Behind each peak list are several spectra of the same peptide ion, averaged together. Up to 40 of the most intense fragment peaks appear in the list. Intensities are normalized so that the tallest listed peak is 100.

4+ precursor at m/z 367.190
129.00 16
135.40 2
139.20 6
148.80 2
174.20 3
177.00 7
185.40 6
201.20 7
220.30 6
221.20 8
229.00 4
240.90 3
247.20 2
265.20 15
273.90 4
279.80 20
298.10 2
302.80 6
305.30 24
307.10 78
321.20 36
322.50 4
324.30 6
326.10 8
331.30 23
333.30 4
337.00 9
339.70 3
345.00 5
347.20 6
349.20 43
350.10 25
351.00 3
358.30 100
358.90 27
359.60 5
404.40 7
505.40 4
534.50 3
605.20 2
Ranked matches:
- KEGSGAAGGGFGASKGK [highly likely]
PTMs: none
Molecular formula: C61H100N20O22
Calculated mass: 1464.7321 Da
Backbone bonds with an ion: 1 of 16
Source protein: Eukaryotic translation initiation factor 3 subunit H (EIF3H, Q5ZLE6)
Residues whose order the peaks leave open: K1-G9, G10-K17
Assignments:
  358.30 b(9) 2+
  349.20 b(9)-H2O 2+

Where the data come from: Derived from Gallus gallus. MS/MS fragmentation: CID. Expect fragment mass errors of up to 0.5 m/z.